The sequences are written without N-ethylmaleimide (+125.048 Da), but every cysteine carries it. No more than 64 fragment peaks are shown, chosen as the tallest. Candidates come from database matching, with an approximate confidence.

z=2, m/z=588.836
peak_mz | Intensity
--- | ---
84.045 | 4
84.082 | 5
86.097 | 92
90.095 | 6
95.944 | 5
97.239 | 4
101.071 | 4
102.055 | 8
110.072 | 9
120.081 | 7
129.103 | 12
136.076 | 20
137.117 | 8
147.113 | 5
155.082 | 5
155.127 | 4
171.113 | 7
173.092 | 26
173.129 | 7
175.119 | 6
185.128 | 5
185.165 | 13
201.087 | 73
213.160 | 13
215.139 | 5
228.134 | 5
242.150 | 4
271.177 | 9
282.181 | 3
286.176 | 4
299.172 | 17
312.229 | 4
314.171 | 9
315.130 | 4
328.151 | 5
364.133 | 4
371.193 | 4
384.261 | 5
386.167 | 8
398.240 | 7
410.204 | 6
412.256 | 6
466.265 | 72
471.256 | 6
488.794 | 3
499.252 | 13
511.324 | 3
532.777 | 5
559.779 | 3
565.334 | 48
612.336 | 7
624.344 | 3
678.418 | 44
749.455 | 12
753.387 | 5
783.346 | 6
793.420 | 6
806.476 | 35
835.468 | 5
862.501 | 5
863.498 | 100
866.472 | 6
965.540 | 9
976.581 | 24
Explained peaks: 185.128 -> y1 +R[Label:13C(6)15N(4)]; 282.181 -> y2 +P; 466.265 -> y4 +PS; 565.334 -> y5 +V; 678.418 -> y6 +I; 749.455 -> y7 +A; 806.476 -> y8 +G; 863.498 -> y9 +G; 976.581 -> y10 +I; 488.794 -> y10++; 201.087 -> b2 +AE; 314.171 -> b3 +I; 371.193 -> b4 +G; 499.252 -> b6 +GA; 612.336 -> b7 +I; 410.204 -> b5-H2O; 173.092 -> a2; 286.176 -> a3; 471.256 -> a6; 171.113 -> internal-IG; 185.165 -> internal-IV-CO; 213.160 -> internal-IV; 228.134 -> internal-IGG; 242.150 -> internal-GAI; 299.172 -> internal-IGGA; 84.045 -> imm(E-H2O); 86.097 -> imm(L/I); 102.055 -> imm(E)
Candidates, best first:
1. AEIGGAIVPSPR[Label:13C(6)15N(4)] | 0.99
Modified residues: a heavy SILAC label on R12
Formula: C45[13C]6H87N11[15N]4O16
Matched intensity: 75%
Bonds covered: 9 of 11
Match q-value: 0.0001
Protein's organism: Drosophila melanogaster
Order taken from the database: A1-E2, P9-S10

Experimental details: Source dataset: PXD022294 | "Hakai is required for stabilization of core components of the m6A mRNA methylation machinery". In terms of species, the sample is from Drosophila melanogaster. Proteins were digested with trypsin. Instrument: Q Exactive Plus, HCD.